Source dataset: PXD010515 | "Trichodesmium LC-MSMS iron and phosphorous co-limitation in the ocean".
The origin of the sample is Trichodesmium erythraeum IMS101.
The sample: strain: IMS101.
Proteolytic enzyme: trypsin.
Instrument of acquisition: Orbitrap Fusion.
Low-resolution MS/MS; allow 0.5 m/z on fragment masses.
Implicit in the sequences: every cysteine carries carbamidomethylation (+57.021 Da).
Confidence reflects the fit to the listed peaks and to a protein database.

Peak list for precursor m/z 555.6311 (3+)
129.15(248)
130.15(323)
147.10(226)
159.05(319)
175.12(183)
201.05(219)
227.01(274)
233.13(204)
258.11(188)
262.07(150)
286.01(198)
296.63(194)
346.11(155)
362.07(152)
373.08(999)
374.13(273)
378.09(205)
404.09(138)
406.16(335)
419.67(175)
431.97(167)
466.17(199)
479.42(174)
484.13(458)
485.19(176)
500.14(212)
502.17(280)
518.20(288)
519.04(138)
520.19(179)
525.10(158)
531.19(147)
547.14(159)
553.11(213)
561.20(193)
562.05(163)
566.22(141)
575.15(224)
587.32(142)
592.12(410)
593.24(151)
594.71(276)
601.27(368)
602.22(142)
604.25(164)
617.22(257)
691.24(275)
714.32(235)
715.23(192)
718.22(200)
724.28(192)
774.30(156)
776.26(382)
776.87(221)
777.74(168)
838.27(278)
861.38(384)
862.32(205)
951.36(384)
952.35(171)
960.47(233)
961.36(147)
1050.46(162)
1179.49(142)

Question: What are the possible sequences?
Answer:
  IPGNHWVFLVEPEK - near certain, 99%

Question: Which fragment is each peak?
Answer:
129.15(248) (?)
130.15(323) (?)
147.10(226) (y1)
159.05(319) (imm W)
175.12(183) (?)
201.05(219) (?)
227.01(274) (?)
233.13(204) (?)
258.11(188) (y2-H2O)
262.07(150) (?)
286.01(198) (?)
296.63(194) (?)
346.11(155) (?)
362.07(152) (?)
373.08(999) (y3)
374.13(273) (y3 iso1)
378.09(205) (?)
404.09(138) (?)
406.16(335) (?)
419.67(175) (?)
431.97(167) (?)
466.17(199) (?)
479.42(174) (?)
484.13(458) (y4-H2O)
485.19(176) (?)
500.14(212) (?)
502.17(280) (y4)
518.20(288) (y13+++)
519.04(138) (?)
520.19(179) (?)
525.10(158) (?)
531.19(147) (?)
547.14(159) (?)
553.11(213) (?)
561.20(193) (?)
562.05(163) (?)
566.22(141) (?)
575.15(224) (?)
587.32(142) (?)
592.12(410) (?)
593.24(151) (?)
594.71(276) (?)
601.27(368) (y5)
602.22(142) (y5 iso1)
604.25(164) (?)
617.22(257) (?)
691.24(275) (?)
714.32(235) (y6)
715.23(192) (?)
718.22(200) (?)
724.28(192) (?)
774.30(156) (?)
776.26(382) (y13++)
776.87(221) (?)
777.74(168) (?)
838.27(278) (?)
861.38(384) (y7)
862.32(205) (y7 iso1)
951.36(384) (b8)
952.35(171) (b8 iso1)
960.47(233) (y8)
961.36(147) (y8 iso1)
1050.46(162) (?)
1179.49(142) (?)

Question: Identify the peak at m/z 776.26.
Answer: The signal at m/z 776.26 is annotated y13++: the last 13 residues (PGNHWVFLVEPEK), charge 2+.

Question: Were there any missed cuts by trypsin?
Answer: None present.

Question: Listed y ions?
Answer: y1, y3, y4, y5, y6, y7, y8 and y13.

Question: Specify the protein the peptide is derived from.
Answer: Alpha/beta hydrolase fold (Tery_3526, Q10YQ9), residues 258 to 271.